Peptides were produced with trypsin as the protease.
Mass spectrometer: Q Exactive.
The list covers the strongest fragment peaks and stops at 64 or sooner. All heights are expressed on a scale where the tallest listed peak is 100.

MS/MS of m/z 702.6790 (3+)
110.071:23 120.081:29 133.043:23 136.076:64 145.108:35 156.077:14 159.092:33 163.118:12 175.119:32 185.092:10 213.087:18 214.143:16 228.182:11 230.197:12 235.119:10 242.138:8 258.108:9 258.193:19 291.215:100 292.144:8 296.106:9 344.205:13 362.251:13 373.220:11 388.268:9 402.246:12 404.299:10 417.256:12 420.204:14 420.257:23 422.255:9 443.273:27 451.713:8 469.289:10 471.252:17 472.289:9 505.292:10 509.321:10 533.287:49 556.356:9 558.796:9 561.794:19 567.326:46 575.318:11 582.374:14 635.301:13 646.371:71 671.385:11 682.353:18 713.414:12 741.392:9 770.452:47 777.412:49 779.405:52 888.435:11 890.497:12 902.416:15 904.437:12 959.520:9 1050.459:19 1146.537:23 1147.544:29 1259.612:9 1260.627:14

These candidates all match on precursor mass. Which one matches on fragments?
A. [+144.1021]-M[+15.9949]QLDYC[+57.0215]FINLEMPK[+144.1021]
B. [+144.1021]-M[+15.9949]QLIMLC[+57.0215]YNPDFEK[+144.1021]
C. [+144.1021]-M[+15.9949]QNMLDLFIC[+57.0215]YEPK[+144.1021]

B

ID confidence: 0.99
Fragment annotation:
y1: 291.215
b4: 646.371
imm(Y): 136.076
y5: 779.405
b5: 777.412
b3: 533.287
y3: 567.326
cleaved tag: 145.108
imm(F): 120.081
imm(C(cam)): 133.043
y2: 420.257
y4: 682.353
PD internal: 213.087
b4-CH4SO: 582.374
b2: 420.204
b6: 890.497
b5-CH4SO: 713.414
y2-H2O: 402.246
b3-CH4SO: 469.289
a3: 505.292
PD-CO internal: 185.092
b1: 292.144